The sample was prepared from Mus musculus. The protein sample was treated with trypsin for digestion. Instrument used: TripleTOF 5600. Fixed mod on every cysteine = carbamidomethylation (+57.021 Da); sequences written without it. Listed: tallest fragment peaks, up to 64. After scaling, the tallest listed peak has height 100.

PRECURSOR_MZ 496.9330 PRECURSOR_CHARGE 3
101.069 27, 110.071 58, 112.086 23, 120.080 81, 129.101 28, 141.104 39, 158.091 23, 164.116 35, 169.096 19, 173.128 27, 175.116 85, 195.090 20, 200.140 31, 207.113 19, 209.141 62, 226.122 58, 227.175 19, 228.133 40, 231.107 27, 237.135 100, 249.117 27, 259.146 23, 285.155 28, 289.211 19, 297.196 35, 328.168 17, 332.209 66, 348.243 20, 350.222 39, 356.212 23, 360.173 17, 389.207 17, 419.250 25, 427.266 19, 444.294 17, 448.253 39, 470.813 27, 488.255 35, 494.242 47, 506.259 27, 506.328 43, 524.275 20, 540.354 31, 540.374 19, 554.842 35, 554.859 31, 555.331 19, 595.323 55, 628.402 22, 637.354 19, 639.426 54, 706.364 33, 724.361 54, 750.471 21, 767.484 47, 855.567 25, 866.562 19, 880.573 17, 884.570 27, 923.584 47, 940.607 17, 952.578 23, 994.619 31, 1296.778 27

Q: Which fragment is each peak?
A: Imm-Q = 101.069 | Imm-H = 110.071 | Imm-R-NH3 = 112.086 | Imm-F = 120.080 | y1-NH3 = 158.091 | y1 = 175.116 | a2 = 209.141 | b2 = 237.135 | b3-H2O = 332.209 | b3 = 350.222 | y4 = 448.253 | b5 = 524.275 | y5 = 595.323 | b6 = 637.354 | y6-H2O = 706.364 | y6 = 724.361

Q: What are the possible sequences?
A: HVLSSLQEFTATR
Assignment confidence: 0.99
Other candidates: none close

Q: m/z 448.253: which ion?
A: m/z 448.253 is assigned as y4, that is, the last 4 residues (TATR), charge 1+.

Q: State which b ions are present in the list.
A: b2, b3, b5 and b6.

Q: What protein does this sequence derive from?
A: Centrosomal protein of 72 kDa (Cep72, Q9D3R3), residues 451 to 463.